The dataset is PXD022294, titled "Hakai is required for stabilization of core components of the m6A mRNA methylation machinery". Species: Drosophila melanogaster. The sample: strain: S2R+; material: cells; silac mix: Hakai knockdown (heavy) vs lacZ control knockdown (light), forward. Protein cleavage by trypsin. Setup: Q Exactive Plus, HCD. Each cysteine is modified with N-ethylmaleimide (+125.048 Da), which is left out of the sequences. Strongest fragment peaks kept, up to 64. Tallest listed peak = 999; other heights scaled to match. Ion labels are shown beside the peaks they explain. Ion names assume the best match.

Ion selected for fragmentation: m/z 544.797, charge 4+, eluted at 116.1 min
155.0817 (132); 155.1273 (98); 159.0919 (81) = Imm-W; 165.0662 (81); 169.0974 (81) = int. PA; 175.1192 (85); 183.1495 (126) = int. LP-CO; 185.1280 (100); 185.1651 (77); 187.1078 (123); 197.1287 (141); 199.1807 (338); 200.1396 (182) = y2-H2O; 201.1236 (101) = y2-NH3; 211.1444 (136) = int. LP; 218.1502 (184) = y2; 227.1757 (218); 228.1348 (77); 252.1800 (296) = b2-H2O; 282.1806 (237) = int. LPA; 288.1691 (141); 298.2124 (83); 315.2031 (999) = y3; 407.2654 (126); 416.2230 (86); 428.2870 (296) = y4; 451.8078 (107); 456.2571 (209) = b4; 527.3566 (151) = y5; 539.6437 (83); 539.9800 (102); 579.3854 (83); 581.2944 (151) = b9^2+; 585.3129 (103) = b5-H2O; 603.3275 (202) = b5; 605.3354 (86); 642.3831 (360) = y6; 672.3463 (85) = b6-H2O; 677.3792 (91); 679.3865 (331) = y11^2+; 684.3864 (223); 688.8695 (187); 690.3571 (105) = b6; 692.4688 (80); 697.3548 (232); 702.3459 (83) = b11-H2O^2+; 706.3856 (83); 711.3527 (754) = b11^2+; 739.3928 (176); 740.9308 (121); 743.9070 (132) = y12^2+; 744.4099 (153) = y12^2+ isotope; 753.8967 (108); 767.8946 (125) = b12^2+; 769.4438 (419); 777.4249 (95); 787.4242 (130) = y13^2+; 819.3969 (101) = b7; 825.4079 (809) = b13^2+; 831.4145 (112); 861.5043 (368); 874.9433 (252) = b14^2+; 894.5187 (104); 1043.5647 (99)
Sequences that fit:
1) IRGEFSEWRPYIDVLPAK - 99%
Mods: none; Chemical formula: C102H154N26O27; Theoretical neutral mass: 2175.1477 Da; Matched intensity: 59%; Bonds covered: 11 of 17; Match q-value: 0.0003; Protein match: Actin-histidine N-methyltransferase (Setd3, Q9W3U1); Position in protein: 199-216; Precursor neutral mass: 2175.159 Da; Residues the ladder does not order: I1-E4, W8-R9, P10-Y11, A17-K18